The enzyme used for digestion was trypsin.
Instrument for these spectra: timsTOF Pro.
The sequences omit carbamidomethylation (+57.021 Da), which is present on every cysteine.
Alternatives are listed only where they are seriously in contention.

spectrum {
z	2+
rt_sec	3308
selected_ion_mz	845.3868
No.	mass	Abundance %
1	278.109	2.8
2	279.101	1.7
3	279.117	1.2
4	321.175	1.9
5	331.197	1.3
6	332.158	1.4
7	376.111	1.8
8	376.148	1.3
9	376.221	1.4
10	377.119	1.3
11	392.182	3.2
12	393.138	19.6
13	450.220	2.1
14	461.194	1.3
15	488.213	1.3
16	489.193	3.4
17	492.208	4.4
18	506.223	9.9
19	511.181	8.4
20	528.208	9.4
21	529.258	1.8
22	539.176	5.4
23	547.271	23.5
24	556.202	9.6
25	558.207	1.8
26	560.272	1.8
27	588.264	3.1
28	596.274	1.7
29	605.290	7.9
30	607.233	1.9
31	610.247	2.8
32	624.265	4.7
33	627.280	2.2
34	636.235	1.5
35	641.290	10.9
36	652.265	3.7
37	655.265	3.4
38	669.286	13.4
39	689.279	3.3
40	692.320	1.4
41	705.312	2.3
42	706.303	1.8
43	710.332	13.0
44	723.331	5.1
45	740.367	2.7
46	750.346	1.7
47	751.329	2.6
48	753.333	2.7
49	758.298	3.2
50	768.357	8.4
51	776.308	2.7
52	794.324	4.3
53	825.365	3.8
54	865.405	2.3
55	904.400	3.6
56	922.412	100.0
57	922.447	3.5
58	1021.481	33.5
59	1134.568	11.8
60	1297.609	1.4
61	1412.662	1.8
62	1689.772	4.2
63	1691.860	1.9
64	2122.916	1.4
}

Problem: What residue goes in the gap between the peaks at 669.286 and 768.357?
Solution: The step is 99.071; valine (V) has residue mass 99.068 and matches it.

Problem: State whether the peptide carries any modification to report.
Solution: No, nothing to report.

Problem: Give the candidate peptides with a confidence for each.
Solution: YNDYLVPDYPESSK, probability 0.99

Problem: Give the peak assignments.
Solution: y8 at 922.412, y9 at 1021.481, y5 at 547.271, b3 at 393.138, b5 at 669.286, y6 at 710.332, y10 at 1134.568, a5 at 641.290, int NDYL at 506.223, b4 at 556.202, a4 at 528.208, b6 at 768.357, b4-NH3 at 539.176, y7 at 825.365, b5-NH3 at 652.265, y8-H2O at 904.400, int PDYPES at 689.279, int DYL at 392.182, b2 at 278.109, b6-NH3 at 751.329, b7 at 865.405, y4 at 450.220, y3 at 321.175, y12 at 1412.662, b3-NH3 at 376.111, y5-H2O at 529.258, b6-H2O at 750.346, int YLV at 376.221, y11 at 1297.609, y6-H2O at 692.320, int PDY at 376.148

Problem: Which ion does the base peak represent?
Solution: m/z: 922.412 | Ion: y8 | Description: the last 8 residues (PDYPESSK), charge 1+

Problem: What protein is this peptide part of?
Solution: C1 inhibitor (c1 Inh, Q70W32, Oncorhynchus mykiss), residues 55 to 68 (shared; other genes: 2).

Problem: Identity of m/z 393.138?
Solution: The ion b3 gives the peak at m/z 393.138; it corresponds to the first 3 residues (YND), charge 1+.